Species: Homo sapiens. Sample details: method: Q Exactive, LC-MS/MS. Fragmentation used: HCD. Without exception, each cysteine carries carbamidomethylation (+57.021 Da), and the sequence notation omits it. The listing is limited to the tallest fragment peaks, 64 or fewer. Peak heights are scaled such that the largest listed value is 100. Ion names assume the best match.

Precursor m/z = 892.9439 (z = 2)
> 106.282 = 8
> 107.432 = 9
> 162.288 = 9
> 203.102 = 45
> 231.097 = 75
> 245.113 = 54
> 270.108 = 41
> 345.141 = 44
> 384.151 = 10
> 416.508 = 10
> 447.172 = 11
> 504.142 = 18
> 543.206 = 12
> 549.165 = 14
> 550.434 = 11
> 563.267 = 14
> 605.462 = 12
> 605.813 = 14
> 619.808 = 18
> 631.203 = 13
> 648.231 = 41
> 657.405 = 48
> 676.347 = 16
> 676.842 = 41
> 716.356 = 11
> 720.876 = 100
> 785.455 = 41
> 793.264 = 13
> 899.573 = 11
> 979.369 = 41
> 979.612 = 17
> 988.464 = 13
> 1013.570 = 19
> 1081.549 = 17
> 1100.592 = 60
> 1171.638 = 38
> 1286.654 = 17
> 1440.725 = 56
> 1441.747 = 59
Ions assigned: 203.10 is a2, 231.10 is b2, 270.11 is int. PGD, 345.14 is b3, 384.15 is int. NPGD, 543.21 is int. PGDASD, 657.41 is y6, 720.88 is y14²⁺, 785.46 is y7, 1013.57 is y9, 1100.59 is y10, 1171.64 is y11, 1286.65 is y12, 1440.73 is y14
Candidate peptides:
- TENPGDASDLQGRQLLA (confidence 99%)
Modified residues: none | Molecular formula: C73H121N23O29 | Calculated monoisotopic mass: 1783.8701 Da | Measured neutral mass: 1783.873 Da